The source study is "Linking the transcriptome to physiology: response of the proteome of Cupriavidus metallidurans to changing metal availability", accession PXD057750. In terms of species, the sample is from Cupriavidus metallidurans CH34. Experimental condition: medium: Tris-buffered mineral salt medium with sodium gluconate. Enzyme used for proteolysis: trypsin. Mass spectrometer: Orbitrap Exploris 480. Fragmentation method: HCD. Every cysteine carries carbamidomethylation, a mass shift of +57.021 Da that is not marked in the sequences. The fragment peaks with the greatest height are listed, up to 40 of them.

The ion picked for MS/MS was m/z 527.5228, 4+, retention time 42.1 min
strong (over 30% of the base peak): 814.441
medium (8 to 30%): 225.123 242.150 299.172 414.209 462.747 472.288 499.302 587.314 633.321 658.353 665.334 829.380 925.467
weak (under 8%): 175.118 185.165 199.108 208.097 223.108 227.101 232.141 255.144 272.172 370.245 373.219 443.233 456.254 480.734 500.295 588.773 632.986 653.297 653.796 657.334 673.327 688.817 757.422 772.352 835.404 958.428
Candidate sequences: {"IPARPPVAESEMRPTNEGR": 0.99}
Modified residues: none; Formula: C88H147N29O29S; Theoretical neutral mass: 2106.0640 Da; Mass error: -0.9 ppm; Share of listed intensity explained: 21%; Backbone bonds with an ion: 10 of 18; From protein: Phenylalanine--tRNA ligase beta subunit (pheT, Q1LP75); Order taken from the database: A3-R4, P5-V7, S10-E11, M12-R13, P14-E17
Explained peaks:
175.12  y1
232.14  y2
480.73  y8^2
588.77  y10^2
632.99  y17^3
633.32  y17^3 M+1
653.30  y11^2
653.80  y11^2 M+1
665.33  y18^3
673.33  y6
688.82  y12^2
835.40  y15^2
Probably mixed in: LQGVADVTPR/2 at m/z 528.30, with b2 242.15, y2 272.17, b3 299.17, y3 373.22, y4 472.29, y5 587.31, y6 658.35, y7 757.42, y8 814.44